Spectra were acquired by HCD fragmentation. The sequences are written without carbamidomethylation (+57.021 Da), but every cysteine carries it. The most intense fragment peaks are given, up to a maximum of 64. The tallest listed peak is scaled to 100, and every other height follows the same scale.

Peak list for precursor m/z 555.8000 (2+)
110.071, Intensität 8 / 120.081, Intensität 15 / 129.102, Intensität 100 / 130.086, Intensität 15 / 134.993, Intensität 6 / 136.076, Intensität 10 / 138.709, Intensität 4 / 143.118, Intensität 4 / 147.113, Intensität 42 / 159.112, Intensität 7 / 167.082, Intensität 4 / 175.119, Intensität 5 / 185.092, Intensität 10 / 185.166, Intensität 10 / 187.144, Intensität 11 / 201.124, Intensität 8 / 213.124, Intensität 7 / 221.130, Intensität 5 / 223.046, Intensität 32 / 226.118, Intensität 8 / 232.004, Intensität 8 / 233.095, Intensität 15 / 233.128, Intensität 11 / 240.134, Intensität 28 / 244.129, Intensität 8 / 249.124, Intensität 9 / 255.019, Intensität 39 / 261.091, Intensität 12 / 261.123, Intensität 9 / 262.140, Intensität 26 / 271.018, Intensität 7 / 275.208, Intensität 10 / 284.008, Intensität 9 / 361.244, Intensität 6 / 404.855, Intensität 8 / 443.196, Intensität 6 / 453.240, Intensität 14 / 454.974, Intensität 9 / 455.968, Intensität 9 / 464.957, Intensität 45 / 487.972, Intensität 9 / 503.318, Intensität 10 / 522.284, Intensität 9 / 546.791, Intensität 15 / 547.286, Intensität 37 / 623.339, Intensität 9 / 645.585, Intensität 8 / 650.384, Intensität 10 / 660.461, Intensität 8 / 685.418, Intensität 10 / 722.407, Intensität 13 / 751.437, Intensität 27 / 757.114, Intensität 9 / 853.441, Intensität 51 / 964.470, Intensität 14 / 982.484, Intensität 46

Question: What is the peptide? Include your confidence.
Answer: KEMVTFLDK (probable)

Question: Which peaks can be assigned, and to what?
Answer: 147.113 y1, 262.140 y2, 522.284 y4, 623.339 y5, 722.407 y6, 853.441 y7, 982.484 y8, 964.470 b8, 129.102 y1-H2O, 130.086 y1-NH3, 244.129 y2-H2O, 240.134 b2-H2O, 546.791 prec-H2O²⁺, 547.286 prec-NH3²⁺, 120.081 imm. F

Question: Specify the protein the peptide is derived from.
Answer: Bifunctional epoxide hydrolase 2 (EPHX2, P34913), residues 315 to 323.

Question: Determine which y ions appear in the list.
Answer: y1, y2, y4, y5, y6, y7 and y8.

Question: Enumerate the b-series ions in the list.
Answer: b8.

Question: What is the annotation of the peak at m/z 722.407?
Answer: Assignment for m/z 722.407: y6, i.e. the last 6 residues (VTFLDK), charge 1+.